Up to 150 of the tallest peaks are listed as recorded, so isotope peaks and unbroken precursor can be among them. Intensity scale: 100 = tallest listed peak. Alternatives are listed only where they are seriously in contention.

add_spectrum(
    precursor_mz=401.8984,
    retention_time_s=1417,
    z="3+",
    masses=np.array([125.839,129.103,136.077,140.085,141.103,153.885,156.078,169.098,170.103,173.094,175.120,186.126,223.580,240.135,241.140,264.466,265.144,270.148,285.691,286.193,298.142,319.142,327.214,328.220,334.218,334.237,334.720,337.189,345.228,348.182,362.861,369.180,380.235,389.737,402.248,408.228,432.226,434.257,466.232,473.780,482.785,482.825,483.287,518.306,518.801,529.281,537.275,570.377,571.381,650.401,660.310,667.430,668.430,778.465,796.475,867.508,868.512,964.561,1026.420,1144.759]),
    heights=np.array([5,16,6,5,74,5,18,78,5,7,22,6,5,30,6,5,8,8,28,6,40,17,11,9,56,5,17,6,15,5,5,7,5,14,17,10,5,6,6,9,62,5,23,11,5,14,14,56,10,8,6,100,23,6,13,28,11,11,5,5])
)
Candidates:
  PAAPAEPPKAVR [0.99]
Elemental formula: C54H90N16O15; Calculated monoisotopic mass: 1202.6772 Da; Mass error: -3.1 ppm; Matched intensity: 79%; Bond coverage: 8 of 11; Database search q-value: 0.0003; Protein: Large ribosomal subunit protein eL33 (LOC113493012, A0A7E5VE68); Order not shown by the fragments: P1-A2, P8-K9, A10-V11
Peak assignments:
m/z 141.103: a2
m/z 169.098: b2
m/z 170.103: b2 iso1
m/z 175.120: y1
m/z 240.135: b3
m/z 241.140: b3 iso1
m/z 285.691: y5²⁺
m/z 286.193: y5²⁺ iso1
m/z 298.142: int. PAE
m/z 327.214: y3-H2O
m/z 334.218: y6²⁺
m/z 334.720: y6²⁺ iso1
m/z 337.189: b4
m/z 345.228: y3
m/z 369.180: int. APAE
m/z 389.737: y7-H2O²⁺
m/z 408.228: b5
m/z 434.257: y8²⁺
m/z 473.780: y9-H2O²⁺
m/z 482.785: y9²⁺
m/z 483.287: y9²⁺ iso1
m/z 518.306: y10²⁺
m/z 537.275: b6
m/z 570.377: y5
m/z 571.381: y5 iso1
m/z 650.401: y6-NH3
m/z 667.430: y6
m/z 668.430: y6 iso1
m/z 778.465: y7-H2O
m/z 796.475: y7
m/z 867.508: y8
m/z 868.512: y8 iso1
m/z 964.561: y9

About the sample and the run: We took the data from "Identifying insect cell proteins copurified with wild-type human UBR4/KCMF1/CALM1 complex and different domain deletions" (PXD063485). Sample: Trichoplusia ni. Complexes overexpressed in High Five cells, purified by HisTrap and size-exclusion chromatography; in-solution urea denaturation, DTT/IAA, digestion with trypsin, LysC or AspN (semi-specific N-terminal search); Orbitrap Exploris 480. The sample: strain: High Five cells; material: purified recombinant human UBR4/KCMF1/CALM1 complex with copurified insect proteins; extract: HisTrap affinity and size-exclusion purification. Enzyme used for proteolysis: trypsin. Precursors were fragmented using HCD; instrument: Orbitrap Exploris 480.